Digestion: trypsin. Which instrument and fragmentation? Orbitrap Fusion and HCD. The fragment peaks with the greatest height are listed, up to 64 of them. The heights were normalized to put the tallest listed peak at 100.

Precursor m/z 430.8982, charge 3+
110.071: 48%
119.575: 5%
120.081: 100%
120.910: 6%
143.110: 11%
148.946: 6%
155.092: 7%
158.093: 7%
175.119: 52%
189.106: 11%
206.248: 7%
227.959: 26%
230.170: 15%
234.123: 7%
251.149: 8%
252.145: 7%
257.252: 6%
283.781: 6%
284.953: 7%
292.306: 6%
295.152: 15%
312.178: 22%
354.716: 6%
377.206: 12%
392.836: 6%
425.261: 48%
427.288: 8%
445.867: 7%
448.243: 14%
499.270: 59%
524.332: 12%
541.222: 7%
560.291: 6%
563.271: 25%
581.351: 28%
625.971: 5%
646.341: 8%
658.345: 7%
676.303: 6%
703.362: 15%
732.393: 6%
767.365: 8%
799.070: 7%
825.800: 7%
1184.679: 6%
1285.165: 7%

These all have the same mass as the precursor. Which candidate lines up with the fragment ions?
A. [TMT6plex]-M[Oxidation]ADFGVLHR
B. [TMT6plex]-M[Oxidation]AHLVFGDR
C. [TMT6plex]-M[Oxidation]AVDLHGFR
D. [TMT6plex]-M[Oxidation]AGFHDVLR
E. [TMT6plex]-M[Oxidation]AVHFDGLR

(A)
Series b and y, matched ions: 9 for A, 3 for B, 3 for C, 3 for D and 3 for E.

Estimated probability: 99%
Explained peaks: 120.081 -> immonium F, 499.270 -> b3-CH4SO, 175.119 -> y1, 425.261 -> y3, 110.071 -> immonium H, 581.351 -> y5, 563.271 -> b3, 312.178 -> y2, 703.362 -> b5-CH4SO, 230.170 -> tag ion, 295.152 -> y2-NH3, 448.243 -> b2, 524.332 -> y4, 377.206 -> b1, 767.365 -> b5, 251.149 -> LH internal, 646.341 -> b4-CH4SO, 158.093 -> y1-NH3